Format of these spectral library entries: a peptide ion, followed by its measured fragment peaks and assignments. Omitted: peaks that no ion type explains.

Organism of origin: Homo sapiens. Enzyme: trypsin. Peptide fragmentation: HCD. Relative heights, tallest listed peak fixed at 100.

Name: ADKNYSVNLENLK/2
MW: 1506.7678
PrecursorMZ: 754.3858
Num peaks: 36
129.102 100 y1-H2O
130.086 8 y1-NH3
136.075 7 Imm-Y
147.112 17 y1
187.071 7 b2
228.134 5 internal NL
244.128 11 internal DK
260.195 10 y2
278.113 3 internal NY
297.153 11 b3-H2O
315.165 9 b3
374.238 21 y3
411.196 11 b4-H2O
412.181 10 b4-NH3
429.207 28 b4
503.282 12 y4
575.249 6 b5-NH3
592.267 16 b5
616.364 10 y5
661.358 25 y11²⁺
679.296 5 b6
718.870 6 y12²⁺
719.367 6 y12²⁺ isotope
730.408 25 y6
745.377 9 parent-H2O²⁺
745.878 26 parent-NH3²⁺
746.376 26 parent-NH3²⁺ isotope
761.342 3 b7-NH3
778.369 6 b7
829.477 18 y7
892.421 3 b8
916.505 55 y8
1079.568 46 y9
1176.582 7 y10-NH3
1193.615 40 y10
1248.572 5 b11
Match probability: 99%

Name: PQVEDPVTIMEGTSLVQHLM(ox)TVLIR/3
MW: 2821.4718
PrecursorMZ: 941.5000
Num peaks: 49
175.119 15 y1
198.124 15 a2
226.119 100 b2
280.166 7 internal PVT-H2O
288.203 6 y2
298.176 6 internal PVT
325.187 34 b3
401.288 9 y3
426.237 4 a4
454.234 18 b4
499.793 5 y8²⁺
552.232 9 b5-NH3
569.257 54 b5
601.401 6 y5
684.439 9 y6-CH4SO
748.441 8 y6
765.379 8 b7
792.448 6 y14²⁺
797.525 6 y7-CH4SO
848.416 4 b8-H2O
856.967 4 y15²⁺
861.525 9 y7
866.428 5 b8
920.167 7 parent-CH4SO³⁺
922.491 8 y16²⁺
922.996 12 y16²⁺ isotope
934.587 9 y8-CH4SO
935.831 9 parent-NH3³⁺
979.527 11 b9
997.565 4 y18-CH4SO²⁺
998.582 16 y8
1029.554 10 y18²⁺
1062.644 12 y9-CH4SO
1095.620 16 y20-CH4SO²⁺
1119.124 4 y20-NH3²⁺
1126.647 16 y9
1127.626 47 y20²⁺
1161.720 6 y10-CH4SO
1185.144 8 y21²⁺
1185.637 12 y21²⁺ isotope
1225.717 10 y10
1249.663 13 y22²⁺
1267.199 6 y23-CH4SO²⁺
1299.196 15 y23²⁺
1425.830 6 y12
1519.894 5 y14-CH4SO
1583.899 6 y14
1584.900 7 y14 isotope
1843.999 5 y16
Match probability: 99%

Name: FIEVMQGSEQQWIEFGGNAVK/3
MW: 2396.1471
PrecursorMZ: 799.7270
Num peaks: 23
120.082 29 Imm-F
129.103 10 y1-H2O
130.087 4 y1-NH3
147.114 13 y1
159.092 74 Imm-W
201.125 6 internal EV-CO
229.117 7 internal EV
233.166 34 a2
240.098 7 internal EQ-H2O
243.134 9 internal IE
258.111 7 internal EQ
261.161 15 b2
390.203 42 b3
489.274 39 b4
545.307 42 y6
692.381 46 y7
748.373 11 b6
821.419 100 y8
874.423 10 b8-H2O
934.511 70 y9
1120.580 32 y10
1149.536 11 b10
1277.581 16 b11
Match probability: 99%

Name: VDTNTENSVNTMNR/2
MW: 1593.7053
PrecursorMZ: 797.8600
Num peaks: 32
175.119 30 y1
187.108 13 a2
198.087 9 internal TN-H2O
199.071 10 internal DT-H2O
215.103 63 b2
216.098 36 internal TN
217.082 16 internal DT
231.098 11 internal TE
272.136 9 y2-NH3
289.162 26 y2
298.140 15 b3-H2O
299.134 8 internal TNT-H2O
316.150 21 b3
317.146 17 internal TNT
412.183 11 b4-H2O
420.202 25 y3
432.171 8 internal DTNT
513.230 9 b5-H2O
521.250 37 y4
531.238 8 b5
618.266 16 y5-NH3
635.293 93 y5
734.356 44 y6
821.393 73 y7
918.412 20 y8-NH3
935.436 100 y8
1046.467 12 y9-H2O
1047.450 16 y9-NH3
1064.479 97 y9
1165.526 80 y10
1279.569 30 y11
1495.649 11 y13
Match probability: 99%